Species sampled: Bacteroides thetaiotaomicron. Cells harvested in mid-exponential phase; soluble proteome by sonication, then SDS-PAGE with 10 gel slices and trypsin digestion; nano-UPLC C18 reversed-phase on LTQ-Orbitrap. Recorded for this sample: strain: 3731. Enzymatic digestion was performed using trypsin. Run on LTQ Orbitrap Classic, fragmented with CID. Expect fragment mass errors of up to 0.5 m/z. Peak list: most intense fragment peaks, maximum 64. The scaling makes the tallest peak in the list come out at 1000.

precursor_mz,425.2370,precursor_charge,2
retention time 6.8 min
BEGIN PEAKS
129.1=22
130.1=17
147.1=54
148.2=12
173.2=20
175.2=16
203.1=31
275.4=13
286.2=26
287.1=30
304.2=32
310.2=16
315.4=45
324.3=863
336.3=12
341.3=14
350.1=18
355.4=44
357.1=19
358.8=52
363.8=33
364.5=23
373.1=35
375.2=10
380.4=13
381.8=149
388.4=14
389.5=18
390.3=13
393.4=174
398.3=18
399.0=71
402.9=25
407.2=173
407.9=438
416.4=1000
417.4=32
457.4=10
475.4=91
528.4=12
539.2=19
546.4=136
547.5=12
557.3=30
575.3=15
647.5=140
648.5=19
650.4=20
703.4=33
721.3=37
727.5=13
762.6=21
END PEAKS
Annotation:
y1 +K 147.1
y4 +SLK 475.4
y5 +A 546.4
y6 +T 647.5
y6++ 324.3
y7 +N(deam) 762.6
y7++ 381.8
b2 +SN(deam) 203.1
b3 +T 304.2
b7 703.4
y1-H2O 129.1
b3-H2O 286.2
b3-NH3 287.1
b6-H2O 557.3
prec-H2O++ 416.4
y5 isotope 547.5
y6 isotope 648.5
Top hit: SN(deam)TASLKK, 99%
Mods: deamidation on N2
Backbone bonds with an ion: 5 of 7
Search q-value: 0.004
Taxon: Bacteroides thetaiotaomicron
Precursor neutral mass: 848.459 Da
Order not shown by the fragments: S5-K7